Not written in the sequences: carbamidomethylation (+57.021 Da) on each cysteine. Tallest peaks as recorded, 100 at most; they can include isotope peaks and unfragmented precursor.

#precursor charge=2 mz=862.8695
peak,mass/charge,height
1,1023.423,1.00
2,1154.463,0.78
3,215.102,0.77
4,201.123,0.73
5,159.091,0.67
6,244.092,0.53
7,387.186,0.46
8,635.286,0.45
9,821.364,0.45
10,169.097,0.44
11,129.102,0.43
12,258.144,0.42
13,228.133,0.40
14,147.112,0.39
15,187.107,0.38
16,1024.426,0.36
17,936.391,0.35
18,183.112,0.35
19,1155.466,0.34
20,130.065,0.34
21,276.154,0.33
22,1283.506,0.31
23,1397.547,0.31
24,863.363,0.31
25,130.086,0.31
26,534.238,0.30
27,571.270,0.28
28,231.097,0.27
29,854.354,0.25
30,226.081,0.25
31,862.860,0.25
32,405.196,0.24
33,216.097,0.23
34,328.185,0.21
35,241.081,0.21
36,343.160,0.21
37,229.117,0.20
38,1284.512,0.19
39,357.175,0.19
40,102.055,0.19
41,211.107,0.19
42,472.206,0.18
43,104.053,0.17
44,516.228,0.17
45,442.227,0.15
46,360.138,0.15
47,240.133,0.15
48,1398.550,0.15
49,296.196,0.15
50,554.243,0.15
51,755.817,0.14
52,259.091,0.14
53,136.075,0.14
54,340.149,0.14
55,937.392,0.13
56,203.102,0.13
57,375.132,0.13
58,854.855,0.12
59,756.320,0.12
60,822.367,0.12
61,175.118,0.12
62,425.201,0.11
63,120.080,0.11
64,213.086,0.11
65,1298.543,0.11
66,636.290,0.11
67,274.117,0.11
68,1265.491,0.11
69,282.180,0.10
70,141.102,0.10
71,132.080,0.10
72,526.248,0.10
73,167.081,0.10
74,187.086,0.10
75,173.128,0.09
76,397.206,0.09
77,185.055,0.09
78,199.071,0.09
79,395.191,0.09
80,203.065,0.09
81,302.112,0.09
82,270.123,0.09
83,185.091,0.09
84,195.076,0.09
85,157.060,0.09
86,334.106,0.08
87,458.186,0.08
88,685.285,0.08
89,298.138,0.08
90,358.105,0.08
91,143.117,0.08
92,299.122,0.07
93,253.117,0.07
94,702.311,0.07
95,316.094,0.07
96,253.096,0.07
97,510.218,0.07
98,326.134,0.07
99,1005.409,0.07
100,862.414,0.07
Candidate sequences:
#1 VDLNEMSDWTEEEK 0.99
PTMs: none
Elemental formula: C72H109N17O30S
Theoretical neutral mass: 1723.7247 Da
Measured neutral mass: 1723.724 Da
Peak labels: 102.055 [immonium E], 104.053 [immonium M], 129.102 [y(1)-H2O+], 130.086 [y(1)-NH3+], 147.112 [y(1)+], 159.091 [immonium W], 185.055 [internal SD-H2O], 187.107 [a(2)+], 201.123 [internal DL-CO], 203.065 [internal SD], 203.102 [internal TE-CO], 213.086 [internal TE-H2O], 215.102 [b(2)+], 216.097 [internal NE-CO], 226.081 [internal NE-H2O], 228.133 [internal LN], 229.117 [internal DL], 231.097 [internal TE], 241.081 [internal EE-H2O], 244.092 [internal NE], 258.144 [y(2)-H2O+], 259.091 [internal EE], 274.117 [internal DW-CO], 276.154 [y(2)+], 302.112 [internal DW], 316.094 [internal MSD-H2O], 328.185 [b(3)+], 334.106 [internal MSD], 343.160 [internal DLN], 357.175 [internal LNE], 360.138 [internal TEE], 375.132 [internal NEM], 387.186 [y(3)-H2O+], 405.196 [y(3)+], 425.201 [b(4)-NH3+], 442.227 [b(4)+], 516.228 [y(4)-H2O+], 534.238 [y(4)+], 554.243 [b(5)-NH3+], 571.270 [b(5)+], 635.286 [y(5)+], 636.290 [y(5)+ iso1], 685.285 [b(6)-NH3+], 702.311 [b(6)+], 755.817 [y(12)++], 756.320 [y(12)++ iso1], 821.364 [y(6)+], 822.367 [y(6)+ iso1], 854.354 [prec-NH3++], 854.855 [prec-NH3++ iso1], 936.391 [y(7)+], 937.392 [y(7)+ iso1], 1005.409 [y(8)-H2O+], 1023.423 [y(8)+], 1024.426 [y(8)+ iso1], 1154.463 [y(9)+], 1155.466 [y(9)+ iso1], 1265.491 [y(10)-H2O+], 1283.506 [y(10)+], 1284.512 [y(10)+ iso1], 1397.547 [y(11)+], 1398.550 [y(11)+ iso1]

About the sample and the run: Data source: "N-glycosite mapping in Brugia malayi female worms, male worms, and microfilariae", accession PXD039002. The biological source of the sample is Brugia malayi. Protease: trypsin. The instrument was Q Exactive, and the fragmentation method was HCD.